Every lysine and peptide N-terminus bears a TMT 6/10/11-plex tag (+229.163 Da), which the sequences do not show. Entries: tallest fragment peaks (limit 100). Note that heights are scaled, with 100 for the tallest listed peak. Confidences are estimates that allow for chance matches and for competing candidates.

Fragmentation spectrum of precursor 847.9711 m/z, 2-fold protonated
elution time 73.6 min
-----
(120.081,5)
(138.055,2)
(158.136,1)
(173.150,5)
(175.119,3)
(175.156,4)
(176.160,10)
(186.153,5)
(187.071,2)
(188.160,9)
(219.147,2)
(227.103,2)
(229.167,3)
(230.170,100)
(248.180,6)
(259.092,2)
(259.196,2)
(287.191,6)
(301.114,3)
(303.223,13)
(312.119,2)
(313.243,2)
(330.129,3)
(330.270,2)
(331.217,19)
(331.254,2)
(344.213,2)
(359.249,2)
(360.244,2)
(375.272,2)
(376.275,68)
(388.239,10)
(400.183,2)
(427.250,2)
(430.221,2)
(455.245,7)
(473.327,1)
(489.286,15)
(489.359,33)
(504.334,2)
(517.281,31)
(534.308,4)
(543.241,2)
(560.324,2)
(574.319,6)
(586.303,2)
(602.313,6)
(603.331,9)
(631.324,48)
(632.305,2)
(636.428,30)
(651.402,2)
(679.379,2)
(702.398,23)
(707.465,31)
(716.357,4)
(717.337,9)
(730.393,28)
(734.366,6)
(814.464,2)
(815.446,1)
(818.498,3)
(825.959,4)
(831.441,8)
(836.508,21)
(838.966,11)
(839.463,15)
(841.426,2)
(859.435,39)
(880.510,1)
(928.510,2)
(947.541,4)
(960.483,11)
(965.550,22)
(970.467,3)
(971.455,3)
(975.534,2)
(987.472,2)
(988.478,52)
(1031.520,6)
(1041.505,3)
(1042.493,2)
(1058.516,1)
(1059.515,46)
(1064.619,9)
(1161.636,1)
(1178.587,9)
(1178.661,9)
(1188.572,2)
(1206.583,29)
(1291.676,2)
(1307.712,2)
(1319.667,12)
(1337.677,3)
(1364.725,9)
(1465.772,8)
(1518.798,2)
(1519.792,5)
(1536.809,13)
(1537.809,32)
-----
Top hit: TGENVEEAFLK
Estimated confidence: very strong
Close rivals: none in contention
Elemental formula: C70[13C]8H125N15[15N]2O24
Mass error: -0.9 ppm
Bond coverage: 10 of 10
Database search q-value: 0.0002
Precursor neutral mass: 1693.928 Da
Peak labels:
m/z 120.081: imm. F
m/z 187.071: int. GE
m/z 230.170: cleaved tag
m/z 259.092: int. EE
m/z 301.114: int. GEN
m/z 303.223: a1
m/z 312.119: int. EEA-18
m/z 330.129: int. EEA
m/z 331.217: b1
m/z 359.249: y1-17
m/z 360.244: a2
m/z 376.275: y1
m/z 388.239: b2
m/z 400.183: int. GENV
m/z 489.286: a3
m/z 489.359: y2
m/z 517.281: b3
m/z 603.331: a4
m/z 631.324: b4
m/z 636.428: y3
m/z 702.398: a5
m/z 707.465: y4
m/z 730.393: b5
m/z 818.498: y5-18
m/z 831.441: a6
m/z 836.508: y5
m/z 838.966: precursor-18^2
m/z 839.463: precursor-17^2
m/z 841.426: b6-18
m/z 859.435: b6
m/z 947.541: y6-18
m/z 960.483: a7
m/z 965.550: y6
m/z 970.467: b7-18
m/z 971.455: b7-17
m/z 988.478: b7
m/z 1031.520: a8
m/z 1041.505: b8-18
m/z 1042.493: b8-17
m/z 1059.515: b8
m/z 1064.619: y7
m/z 1161.636: y8-17
m/z 1178.587: a9
m/z 1178.661: y8
m/z 1188.572: b9-18
m/z 1206.583: b9
m/z 1291.676: a10
m/z 1307.712: y9
m/z 1319.667: b10
m/z 1364.725: y10

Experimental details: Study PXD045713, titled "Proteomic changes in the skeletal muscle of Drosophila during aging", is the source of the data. Sample: Drosophila melanogaster. Recorded for this sample: run type: fraction series; strain: w1118; material: thorax (skeletal muscle), male; mixed conditions: age 1 week and 8 weeks; fraction: 9. Digestion of the proteins employed trypsin. Instrument: Orbitrap Fusion; fragmentation: HCD.